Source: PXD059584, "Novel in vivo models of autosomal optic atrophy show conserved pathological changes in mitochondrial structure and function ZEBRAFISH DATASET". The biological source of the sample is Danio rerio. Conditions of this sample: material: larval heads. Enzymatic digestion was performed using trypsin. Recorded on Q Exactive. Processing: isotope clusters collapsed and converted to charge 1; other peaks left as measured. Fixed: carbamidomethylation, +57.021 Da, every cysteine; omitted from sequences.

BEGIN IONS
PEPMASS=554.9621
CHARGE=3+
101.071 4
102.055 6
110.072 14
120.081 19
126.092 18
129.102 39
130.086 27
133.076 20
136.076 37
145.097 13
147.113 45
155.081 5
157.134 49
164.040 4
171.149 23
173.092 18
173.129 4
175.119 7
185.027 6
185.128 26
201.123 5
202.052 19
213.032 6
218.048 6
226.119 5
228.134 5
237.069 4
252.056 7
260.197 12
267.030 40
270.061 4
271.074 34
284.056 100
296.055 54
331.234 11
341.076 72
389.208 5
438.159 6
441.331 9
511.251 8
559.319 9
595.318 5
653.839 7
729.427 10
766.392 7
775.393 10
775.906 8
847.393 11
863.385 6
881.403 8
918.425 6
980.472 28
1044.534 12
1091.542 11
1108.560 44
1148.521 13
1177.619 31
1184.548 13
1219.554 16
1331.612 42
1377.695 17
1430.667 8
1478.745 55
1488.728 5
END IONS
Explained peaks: 102.055 E immonium, 129.102 y1-H2O, 130.086 y1-NH3, 136.076 Y immonium, 147.113 y1, 157.134 a2, 185.128 b2, 260.197 y2, 331.234 y3, 653.839 y11²⁺, 766.392 y14-H2O²⁺, 775.393 y14²⁺, 1177.619 y10, 1377.695 y12, 1478.745 y13
Proposed peptide: LATAEPSREYVDALK
Match confidence: very high, 99%
Modifications: none
Precursor mass error: +1.2 ppm
Measured neutral mass: 1661.864 Da